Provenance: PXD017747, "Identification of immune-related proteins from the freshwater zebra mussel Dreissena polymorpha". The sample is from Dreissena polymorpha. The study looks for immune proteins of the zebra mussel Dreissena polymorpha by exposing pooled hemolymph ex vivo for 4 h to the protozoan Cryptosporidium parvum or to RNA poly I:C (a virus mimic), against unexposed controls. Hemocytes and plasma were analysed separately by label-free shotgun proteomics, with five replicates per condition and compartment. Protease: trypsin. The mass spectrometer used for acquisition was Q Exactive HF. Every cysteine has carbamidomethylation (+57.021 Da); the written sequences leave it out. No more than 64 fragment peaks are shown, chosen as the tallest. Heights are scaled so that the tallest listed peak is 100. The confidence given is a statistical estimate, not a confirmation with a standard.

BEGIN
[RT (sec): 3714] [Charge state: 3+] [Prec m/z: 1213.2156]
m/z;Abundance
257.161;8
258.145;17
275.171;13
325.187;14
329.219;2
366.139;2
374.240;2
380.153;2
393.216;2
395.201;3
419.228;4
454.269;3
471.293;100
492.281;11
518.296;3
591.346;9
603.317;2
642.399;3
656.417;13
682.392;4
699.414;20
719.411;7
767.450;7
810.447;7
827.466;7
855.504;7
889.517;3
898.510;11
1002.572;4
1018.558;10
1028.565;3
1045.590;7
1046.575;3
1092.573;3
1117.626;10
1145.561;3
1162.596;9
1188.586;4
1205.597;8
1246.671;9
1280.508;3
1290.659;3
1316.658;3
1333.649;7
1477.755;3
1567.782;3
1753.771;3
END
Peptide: TKYVVQGLEVECACDCDGGYQCFAQGK(+43.01)PVQK
Assignment confidence: very likely
Also possible: nothing close
Calculated monoisotopic mass: 3636.6106 Da | Cleavages seen: 19 of 30 | Organism: Dreissena polymorpha
Labelled peaks: 275.17: y2 | 374.24: y3 | 471.29: y4 | 642.40: y5 | 699.41: y6 | 827.47: y7 | 898.51: y8 | 1045.59: y9 | 1205.60: y10 | 603.32: y10(2+) | 1333.65: y11 | 393.22: b3 | 492.28: b4 | 591.35: b5 | 719.41: b6 | 889.52: b8 | 1018.56: b9 | 1117.63: b10 | 1246.67: b11 | 1477.76: b13 | 257.16: y2-H2O | 258.15: y2-NH3 | 454.27: y4-NH3 | 682.39: y6-NH3 | 810.45: y7-NH3 | 1028.57: y9-NH3 | 1188.59: y10-NH3 | 1316.66: y11-NH3 | 325.19: int(PVQ)